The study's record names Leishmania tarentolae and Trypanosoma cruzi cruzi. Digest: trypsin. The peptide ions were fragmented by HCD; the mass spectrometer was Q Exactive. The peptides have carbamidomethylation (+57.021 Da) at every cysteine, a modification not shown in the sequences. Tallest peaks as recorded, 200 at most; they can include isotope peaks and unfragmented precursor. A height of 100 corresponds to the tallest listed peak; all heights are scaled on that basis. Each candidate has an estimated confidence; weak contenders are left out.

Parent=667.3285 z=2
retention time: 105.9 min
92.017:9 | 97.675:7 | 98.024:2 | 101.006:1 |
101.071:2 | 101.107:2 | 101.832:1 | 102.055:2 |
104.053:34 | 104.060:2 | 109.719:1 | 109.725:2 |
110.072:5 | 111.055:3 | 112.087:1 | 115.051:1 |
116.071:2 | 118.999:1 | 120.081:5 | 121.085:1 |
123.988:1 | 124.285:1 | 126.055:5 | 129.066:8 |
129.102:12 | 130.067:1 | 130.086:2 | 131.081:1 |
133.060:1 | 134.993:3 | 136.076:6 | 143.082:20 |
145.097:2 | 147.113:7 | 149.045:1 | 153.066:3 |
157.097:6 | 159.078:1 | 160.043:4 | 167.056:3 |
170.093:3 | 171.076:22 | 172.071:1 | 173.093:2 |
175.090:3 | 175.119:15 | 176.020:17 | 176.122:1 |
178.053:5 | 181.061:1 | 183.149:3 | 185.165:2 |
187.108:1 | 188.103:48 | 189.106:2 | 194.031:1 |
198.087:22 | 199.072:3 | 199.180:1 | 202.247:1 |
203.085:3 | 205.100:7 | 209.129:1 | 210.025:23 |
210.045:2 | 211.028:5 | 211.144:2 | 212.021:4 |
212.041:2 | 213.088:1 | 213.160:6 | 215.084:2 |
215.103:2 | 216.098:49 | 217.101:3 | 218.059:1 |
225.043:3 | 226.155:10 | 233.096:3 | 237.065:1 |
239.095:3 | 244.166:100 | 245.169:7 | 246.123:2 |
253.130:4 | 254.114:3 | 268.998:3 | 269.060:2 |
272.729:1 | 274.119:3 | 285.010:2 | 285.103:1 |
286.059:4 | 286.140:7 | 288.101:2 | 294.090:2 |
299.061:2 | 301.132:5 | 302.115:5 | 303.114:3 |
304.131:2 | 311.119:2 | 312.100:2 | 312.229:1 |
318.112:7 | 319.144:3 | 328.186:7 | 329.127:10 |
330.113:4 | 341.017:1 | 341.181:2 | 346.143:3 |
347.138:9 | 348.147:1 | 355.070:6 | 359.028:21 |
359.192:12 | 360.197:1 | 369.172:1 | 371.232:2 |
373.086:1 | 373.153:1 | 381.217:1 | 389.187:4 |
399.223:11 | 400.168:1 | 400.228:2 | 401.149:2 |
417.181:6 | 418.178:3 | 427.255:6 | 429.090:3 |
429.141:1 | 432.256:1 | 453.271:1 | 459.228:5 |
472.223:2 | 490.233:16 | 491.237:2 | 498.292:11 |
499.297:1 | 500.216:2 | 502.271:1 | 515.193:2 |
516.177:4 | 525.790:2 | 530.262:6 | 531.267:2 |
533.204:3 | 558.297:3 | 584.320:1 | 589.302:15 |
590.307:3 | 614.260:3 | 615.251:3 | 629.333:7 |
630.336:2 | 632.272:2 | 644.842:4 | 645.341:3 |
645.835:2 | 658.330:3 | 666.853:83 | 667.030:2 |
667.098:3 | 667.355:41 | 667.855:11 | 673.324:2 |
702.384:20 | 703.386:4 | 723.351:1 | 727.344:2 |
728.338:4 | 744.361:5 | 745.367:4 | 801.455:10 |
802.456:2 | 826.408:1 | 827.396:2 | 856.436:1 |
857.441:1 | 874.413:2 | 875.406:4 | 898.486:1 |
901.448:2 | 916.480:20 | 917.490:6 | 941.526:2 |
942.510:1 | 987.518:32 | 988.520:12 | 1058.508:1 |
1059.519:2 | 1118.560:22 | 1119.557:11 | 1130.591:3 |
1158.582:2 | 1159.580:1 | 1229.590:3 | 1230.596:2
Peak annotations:
147.113 y1
244.166 y2
359.192 y3
490.233 y4
589.302 y5
702.384 y6
801.455 y7
916.480 y8
987.518 y9
1118.560 y10
216.098 b2
347.138 b3
418.178 b4
533.204 b5
632.272 b6
129.102 y1-H2O
130.086 y1-NH3
226.155 y2-H2O
341.181 y3-H2O
472.223 y4-H2O
198.087 b2-H2O
199.072 b2-NH3
329.127 b3-H2O
330.113 b3-NH3
400.168 b4-H2O
401.149 b4-NH3
515.193 b5-H2O
516.177 b5-NH3
614.260 b6-H2O
727.344 b7-H2O
826.408 b8-H2O
827.396 b8-NH3
188.103 a2
319.144 a3
175.090 int(MA-CO)
185.165 int(VL-CO)
187.108 int(DV-CO)
203.085 int(MA)
205.100 int(TM-CO)
213.088 int(DP)
213.160 int(VL)
215.084 int(TM-H2O)
215.103 int(DV)
233.096 int(TM)
286.140 int(ADV)
304.131 int(TMA)
312.229 int(VLV)
318.112 int(MAD)
328.186 int(DVL)
346.143 int(VMD)
399.223 int(ADVL)
417.181 int(MADV)
427.255 int(DVLV)
459.228 int(LVMD)
101.107 Imm-K
104.053 Imm-M
189.106 a2+i
217.101 b2+i
245.169 y2+i
360.197 y3+i
400.228 int(ADVL)+i
491.237 y4+i
590.307 y5+i
703.386 y6+i
802.456 y7+i
917.490 y8+i
988.520 y9+i
1119.557 y10+i
Top hit: NTMADVLVMDPK, firm
PTMs: none | Chemical formula: C56H96N14O19S2 | Monoisotopic mass: 1332.6418 Da | Share of listed intensity explained: 53% | Backbone bonds with an ion: 10 of 11 | Source protein: Dead/DEAH box helicase-like protein (LtaPh_0908600, A0A640KF27) | Location: 239-250 | Taxon: Leishmania tarentolae